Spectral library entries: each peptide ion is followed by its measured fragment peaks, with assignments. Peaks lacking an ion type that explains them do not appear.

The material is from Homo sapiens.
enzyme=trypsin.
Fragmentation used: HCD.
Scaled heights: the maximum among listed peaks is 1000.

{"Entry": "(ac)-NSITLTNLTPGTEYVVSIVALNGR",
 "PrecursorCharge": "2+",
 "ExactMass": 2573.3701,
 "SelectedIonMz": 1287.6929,
 "peakList": {"215.139": [79, "int. IT"], "216.098": [109, "a2+"], "226.082": [442, "b2-H2O+"], "244.092": [210, "b2+"], "329.183": [199, "a3+"], "339.167": [150, "b3-H2O+"], "346.183": [93, "y3+"], "357.177": [168, "b3+"], "430.227": [57, "a4+"], "440.214": [355, "b4-H2O+"], "458.223": [141, "b4+"], "530.306": [135, "y5+"], "553.299": [134, "b5-H2O+"], "629.377": [107, "y6+"], "654.347": [63, "b6-H2O+"], "742.450": [64, "y7+"], "829.491": [111, "y8+"], "899.481": [78, "b8+"], "928.560": [116, "y9+"], "1190.684": [76, "y11+"], "1477.790": [55, "y14+"], "1574.852": [1000, "y15+"], "1675.894": [263, "y16+"], "1788.971": [79, "y17+"], "1903.017": [72, "y18+"], "2004.077": [57, "y19+"], "2005.083": [80, "y19+ isotope"]}}
Estimated probability: 99%

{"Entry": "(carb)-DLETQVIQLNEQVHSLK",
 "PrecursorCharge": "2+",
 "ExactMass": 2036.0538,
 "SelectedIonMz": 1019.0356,
 "peakList": {"129.102": [251, "y1-H2O+"], "147.112": [346, "y1+"], "201.122": [129, "int. SL"], "230.113": [218, "int. TQ"], "243.133": [210, "int. LE"], "260.196": [126, "y2+"], "272.123": [576, "b2+"], "329.181": [249, "int. TQV"], "347.228": [363, "y3+"], "401.166": [1000, "b3+"], "484.202": [499, "b4-H2O+"], "484.286": [514, "y4+"], "502.213": [651, "b4+"], "583.358": [152, "y5+"], "612.259": [405, "b5-H2O+"], "630.270": [506, "b5+"], "711.412": [118, "y6+"], "729.339": [956, "b6+"], "818.952": [219, "y14++"], "840.456": [176, "y7+"], "842.426": [209, "b7+"], "940.021": [124, "y16++"], "954.498": [557, "y8+"], "1010.522": [350, "precursor-NH3++"], "1067.583": [508, "y9+"], "1178.623": [280, "y10-NH3+"], "1195.641": [759, "y10+"], "1308.724": [951, "y11+"], "1407.797": [336, "y12+"], "1535.850": [122, "y13+"]}}
Estimated probability: 99%

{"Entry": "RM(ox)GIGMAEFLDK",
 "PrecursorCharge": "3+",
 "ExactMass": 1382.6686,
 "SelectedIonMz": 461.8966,
 "peakList": {"102.055": [355, "E immonium"], "104.053": [555, "M immonium"], "120.081": [1000, "F immonium"], "129.102": [436, "y1-H2O+"], "130.086": [219, "y1-NH3+"], "147.112": [430, "y1+"], "173.091": [209, "int. AE-CO"], "201.086": [227, "int. AE"], "262.138": [428, "y2+"], "348.152": [136, "int. AEF"], "361.164": [189, "b3+"], "375.223": [254, "y3+"], "446.253": [105, "a4+"], "467.271": [225, "b5-CH4SO+"], "474.248": [179, "b4+"], "512.259": [103, "y9++"], "522.290": [482, "y4+"], "531.269": [864, "b5+"], "598.313": [143, "b6-CH4SO+"], "633.323": [139, "y5-H2O+"], "651.333": [355, "y5+"], "722.370": [733, "y6+"], "733.343": [118, "b7+"], "910.434": [175, "y8+"]}}
Estimated probability: 99%

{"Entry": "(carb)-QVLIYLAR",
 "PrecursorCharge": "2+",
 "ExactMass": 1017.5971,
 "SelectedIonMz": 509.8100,
 "peakList": {"136.076": [14, "Y immonium"], "144.077": [273, "a1+"], "172.072": [1000, "b1+"], "175.119": [117, "y1+"], "246.157": [149, "y2+"], "254.115": [205, "b2-NH3+"], "271.141": [935, "b2+"], "359.240": [153, "y3+"], "367.199": [172, "b3-NH3+"], "384.225": [313, "b3+"], "497.311": [74, "b4+"], "505.282": [24, "y4-NH3+"], "522.306": [789, "y4+"], "635.390": [870, "y5+"], "748.474": [629, "y6+"], "847.543": [463, "y7+"]}}
Estimated probability: 90%

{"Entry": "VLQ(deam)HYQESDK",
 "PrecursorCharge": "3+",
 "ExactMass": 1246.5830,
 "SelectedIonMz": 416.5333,
 "peakList": {"102.055": [133, "E immonium"], "110.071": [823, "H immonium"], "129.102": [637, "y1-H2O+"], "130.086": [454, "y1-NH3+"], "136.075": [288, "Y immonium"], "147.113": [483, "y1+"], "185.165": [604, "a2+"], "189.088": [107, "int. ES-CO"], "213.159": [139, "b2+"], "215.138": [186, "int. LQ(deam)-CO"], "217.081": [120, "int. ES"], "243.134": [73, "int. LQ(deam)"], "262.139": [124, "y2+"], "267.110": [301, "int. Q(deam)H"], "301.129": [119, "int. HY"], "349.172": [226, "y3+"], "380.193": [220, "int. LQ(deam)H"], "453.700": [1000, "y7++"], "478.214": [189, "y4+"], "509.217": [387, "y8-H2O++"], "518.223": [153, "y8++"], "574.762": [421, "y9++"], "589.246": [139, "y5-NH3+"], "606.268": [178, "y5+"], "769.335": [591, "y6+"], "906.389": [181, "y7+"]}}
Estimated probability: 99%